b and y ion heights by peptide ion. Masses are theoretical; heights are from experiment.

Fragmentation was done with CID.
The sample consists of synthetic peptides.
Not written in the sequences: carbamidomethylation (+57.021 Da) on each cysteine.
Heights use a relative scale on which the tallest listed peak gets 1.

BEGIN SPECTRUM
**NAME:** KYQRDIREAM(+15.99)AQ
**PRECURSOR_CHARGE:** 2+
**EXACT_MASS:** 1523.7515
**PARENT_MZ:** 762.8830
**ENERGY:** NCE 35
# Product m/z  RelativeIntensity  assignment
545.294  0.091  b8^2
689.848  0.182  b11^2
691.352  1.000  b5
698.836  0.182  y11^2
834.414  0.545  y7
END SPECTRUM

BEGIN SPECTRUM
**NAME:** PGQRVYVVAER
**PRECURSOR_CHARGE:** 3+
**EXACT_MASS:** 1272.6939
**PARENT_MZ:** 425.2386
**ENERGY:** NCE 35
# Product m/z  RelativeIntensity  assignment
155.081  0.030  b2
175.119  0.110  y1
220.124  0.060  b4^2
237.637  0.090  y4^2
269.658  0.100  b5^2
283.140  0.030  b3
287.171  0.020  y5^2
304.162  0.120  y2
351.190  0.460  b6^2
368.703  0.030  y6^2
375.199  0.740  y3
400.724  0.750  b7^2
439.241  0.050  b4
450.259  0.140  b8^2
474.267  1.000  y4
485.777  0.060  b9^2
496.288  0.050  y8^2
538.310  0.110  b5
550.298  0.060  b10^2
560.317  0.390  y9^2
573.336  0.430  y5
588.828  0.720  y10^2
701.373  0.230  b6
736.399  0.090  y6
800.441  0.230  b7
899.510  0.010  b8
END SPECTRUM

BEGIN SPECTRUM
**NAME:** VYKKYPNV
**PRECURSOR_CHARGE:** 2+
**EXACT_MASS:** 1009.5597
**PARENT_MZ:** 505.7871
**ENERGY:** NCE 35
# Product m/z  RelativeIntensity  assignment
232.129  0.020  y2
263.139  0.080  b2
329.182  0.110  y3
374.721  0.190  y6^2
391.234  0.040  b3
447.248  0.090  b7^2
456.253  1.000  y7^2
492.245  0.080  y4
519.329  0.030  b4
620.340  0.190  y5
682.392  0.100  b5
748.435  0.540  y6
779.445  0.020  b6
911.499  0.050  y7
END SPECTRUM

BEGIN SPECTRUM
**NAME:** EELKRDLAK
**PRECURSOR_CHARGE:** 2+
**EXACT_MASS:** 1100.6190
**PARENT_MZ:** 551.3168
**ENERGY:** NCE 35
# Product m/z  RelativeIntensity  assignment
218.150  0.270  y2
259.092  0.040  b2
328.690  0.020  b5^2
331.234  0.010  y3
372.177  0.020  b3
386.203  0.020  b6^2
422.274  0.890  y7^2
442.745  0.070  b7^2
446.261  0.040  y4
478.264  0.200  b8^2
486.795  0.820  y8^2
500.271  0.010  b4
602.362  0.010  y5
656.373  0.040  b5
730.457  0.060  y6
843.541  0.210  y7
884.484  0.760  b7
955.521  1.000  b8
972.584  0.060  y8
END SPECTRUM

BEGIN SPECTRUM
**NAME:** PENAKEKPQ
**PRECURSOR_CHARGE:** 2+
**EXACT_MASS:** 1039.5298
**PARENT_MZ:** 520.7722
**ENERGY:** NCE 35
# Product m/z  RelativeIntensity  assignment
227.103  0.400  b2
244.129  0.971  y2
315.184  0.043  y5^2
341.146  0.243  b3
350.703  0.029  y6^2
372.224  0.243  y3
399.211  0.143  b7^2
407.725  1.000  y7^2
412.183  0.371  b4
447.738  0.286  b8^2
472.246  0.428  y8^2
501.267  0.557  y4
540.278  0.186  b5
629.362  0.486  y5
669.320  0.200  b6
700.399  0.300  y6
797.415  0.571  b7
814.442  0.543  y7
894.468  0.043  b8
943.484  0.057  y8
END SPECTRUM